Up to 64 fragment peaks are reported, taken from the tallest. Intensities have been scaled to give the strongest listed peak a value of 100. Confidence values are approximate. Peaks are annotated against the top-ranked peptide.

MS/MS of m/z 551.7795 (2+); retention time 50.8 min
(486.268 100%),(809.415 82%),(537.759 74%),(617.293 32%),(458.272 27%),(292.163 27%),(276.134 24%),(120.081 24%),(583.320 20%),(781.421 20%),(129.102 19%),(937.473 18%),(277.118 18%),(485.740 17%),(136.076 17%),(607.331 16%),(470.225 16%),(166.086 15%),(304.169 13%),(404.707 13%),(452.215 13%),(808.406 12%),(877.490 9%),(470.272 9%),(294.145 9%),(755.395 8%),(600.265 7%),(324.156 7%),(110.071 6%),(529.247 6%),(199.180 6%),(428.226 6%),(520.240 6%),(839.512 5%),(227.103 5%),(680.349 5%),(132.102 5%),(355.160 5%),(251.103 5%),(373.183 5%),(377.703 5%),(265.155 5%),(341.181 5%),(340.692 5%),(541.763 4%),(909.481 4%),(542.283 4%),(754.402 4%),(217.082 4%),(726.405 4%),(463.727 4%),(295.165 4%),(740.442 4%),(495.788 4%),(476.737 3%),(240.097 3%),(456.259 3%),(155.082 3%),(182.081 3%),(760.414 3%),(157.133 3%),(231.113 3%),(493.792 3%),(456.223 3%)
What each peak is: {"166.086": "y1", "294.145": "y2", "520.240": "y4", "617.293": "y5", "373.183": "b3", "486.268": "b4", "583.320": "b5", "292.163": "b5++", "340.692": "b6++", "809.415": "b7", "937.473": "b8", "276.134": "y2-H2O", "277.118": "y2-NH3", "600.265": "y5-NH3", "458.272": "a4", "781.421": "a7", "909.481": "a8", "217.082": "internal ES", "227.103": "internal PE", "324.156": "internal PPE", "355.160": "internal PEQ", "452.215": "internal PPEQ", "120.081": "immonium F"}
Sequence: RESLPPEQF (99%)
Modifications: none; Mass error: -0.9 ppm; Bond coverage: 6 of 8; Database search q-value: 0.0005; Organism: Homo sapiens; Observed mass: 1101.544 Da; Order not fixed by the main ion series: R1-S3

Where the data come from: Derived from Homo sapiens. Experimental condition: extract: HLA-I bound peptides (immunoprecipitation). Prep note: protease digestion skipped. Fragment spectra were generated by HCD and measured on Orbitrap Fusion Lumos.